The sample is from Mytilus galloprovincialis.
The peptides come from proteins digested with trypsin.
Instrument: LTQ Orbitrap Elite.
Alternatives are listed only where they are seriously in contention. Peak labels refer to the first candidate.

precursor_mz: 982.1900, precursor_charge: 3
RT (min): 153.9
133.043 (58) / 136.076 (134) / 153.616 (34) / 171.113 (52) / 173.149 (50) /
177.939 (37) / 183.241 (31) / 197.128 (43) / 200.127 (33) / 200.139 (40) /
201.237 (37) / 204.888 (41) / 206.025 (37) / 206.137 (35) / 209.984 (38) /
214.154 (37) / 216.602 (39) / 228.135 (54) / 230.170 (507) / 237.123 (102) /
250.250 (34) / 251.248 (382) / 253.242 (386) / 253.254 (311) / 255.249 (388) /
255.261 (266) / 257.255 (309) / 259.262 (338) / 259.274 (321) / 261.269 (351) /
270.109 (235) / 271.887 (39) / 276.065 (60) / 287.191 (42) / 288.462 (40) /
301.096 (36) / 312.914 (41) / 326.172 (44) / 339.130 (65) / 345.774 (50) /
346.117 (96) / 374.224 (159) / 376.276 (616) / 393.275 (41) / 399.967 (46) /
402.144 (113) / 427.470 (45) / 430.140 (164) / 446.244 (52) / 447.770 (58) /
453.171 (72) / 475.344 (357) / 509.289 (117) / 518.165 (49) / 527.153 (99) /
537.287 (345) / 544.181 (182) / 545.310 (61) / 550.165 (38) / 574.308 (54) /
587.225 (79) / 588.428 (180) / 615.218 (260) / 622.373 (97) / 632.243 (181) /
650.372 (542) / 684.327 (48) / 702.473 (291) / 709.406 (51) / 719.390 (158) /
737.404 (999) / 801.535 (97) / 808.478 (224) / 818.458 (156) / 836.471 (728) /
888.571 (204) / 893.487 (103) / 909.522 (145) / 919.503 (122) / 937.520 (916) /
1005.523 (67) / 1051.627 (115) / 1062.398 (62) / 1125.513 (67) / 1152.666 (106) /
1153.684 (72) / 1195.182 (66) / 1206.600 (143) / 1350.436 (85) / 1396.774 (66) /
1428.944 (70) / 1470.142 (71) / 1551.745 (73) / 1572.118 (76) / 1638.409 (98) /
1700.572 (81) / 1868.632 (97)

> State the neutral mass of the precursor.
That works out to 2943.548 Da: (m/z − 1.00728) × 3.

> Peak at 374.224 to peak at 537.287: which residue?
The two peaks differ by 163.063; this matches tyrosine (Y), residue mass 163.063.

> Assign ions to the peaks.
y1 +K(tmt) 376.276, y2 +V 475.344, y3 +L 588.428, y4 +N 702.473, y5 +V 801.535, y6 +S 888.571, y7 +Y 1051.627, b1 +(tmt)-G 287.191, b2 +S 374.224, b3 +Y 537.287, b4 +L 650.372, b5 +S 737.404, b6 +V 836.471, b7 +T 937.520, b13 1551.745, b5-H2O 719.390, b6-H2O 818.458, b7-H2O 919.503, a3 509.289, a4 622.373, a5 709.406, a6 808.478, a7 909.522, NL-CO internal 200.139, NL internal 228.135, PGD internal 270.109, DC(cam) internal 276.065, C(cam)NA internal 346.117, PGDC(cam) internal 430.140, PGDC(cam)N internal 544.181, PGDC(cam)NA internal 615.218, imm(C(cam)) 133.043, imm(Y) 136.076, cleaved tag 230.170

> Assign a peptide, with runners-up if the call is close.
(tmt)-GSYLSVTPGDC(cam)NAQLTYSVNLVK(tmt), 99%